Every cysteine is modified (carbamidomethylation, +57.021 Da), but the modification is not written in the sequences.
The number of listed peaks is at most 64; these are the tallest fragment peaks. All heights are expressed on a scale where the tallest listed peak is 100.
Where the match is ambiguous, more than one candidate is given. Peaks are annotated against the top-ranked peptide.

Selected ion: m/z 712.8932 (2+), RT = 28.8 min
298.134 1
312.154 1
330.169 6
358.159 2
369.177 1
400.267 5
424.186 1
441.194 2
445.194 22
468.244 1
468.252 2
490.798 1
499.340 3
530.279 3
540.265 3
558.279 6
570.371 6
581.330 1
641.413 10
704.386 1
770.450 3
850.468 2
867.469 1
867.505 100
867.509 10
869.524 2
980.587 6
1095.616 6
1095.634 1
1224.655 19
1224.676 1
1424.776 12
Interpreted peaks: 312.154 (b3-H2O), 330.169 (b3), 358.159 (Q(+0.98)DI internal), 369.177 (PEAA internal), 400.267 (y3), 445.194 (b4), 468.244 (PEAAV internal), 490.798 (y9(2+)), 499.340 (y4), 530.279 (a5), 540.265 (b5-H2O), 558.279 (b5), 570.371 (y5), 641.413 (y6), 704.386 (precursor-NH3(2+)), 770.450 (y7), 850.468 (y8-NH3), 867.505 (y8), 980.587 (y9), 1095.616 (y10), 1224.655 (y11), 1424.776 (precursor)
Plausible peptides:
  TVQ(+0.98)DIPEAAVKPR [0.99]
Molecular formula: C62H105N17O21
Error: +3.3 ppm
Intensity explained: 91%
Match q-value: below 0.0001
Protein match: Gliding motility lipoprotein GldK (gldK, A0A3M7L8S6)
Protein positions: 455-467
Species: Chryseobacterium nematophagum
Measured neutral mass: 1423.772 Da
Residues whose order the peaks leave open: T1-V2, K11-R13

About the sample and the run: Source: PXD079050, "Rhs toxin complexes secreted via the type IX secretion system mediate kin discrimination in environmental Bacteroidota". Material from Chryseobacterium nematophagum was analysed. Sample conditions: material: culture supernatant (secreted proteins); genotype: wild type; time: overnight culture; extract: TCA precipitation. The digestion used trypsin. Tandem mass spectra were obtained on timsTOF HT.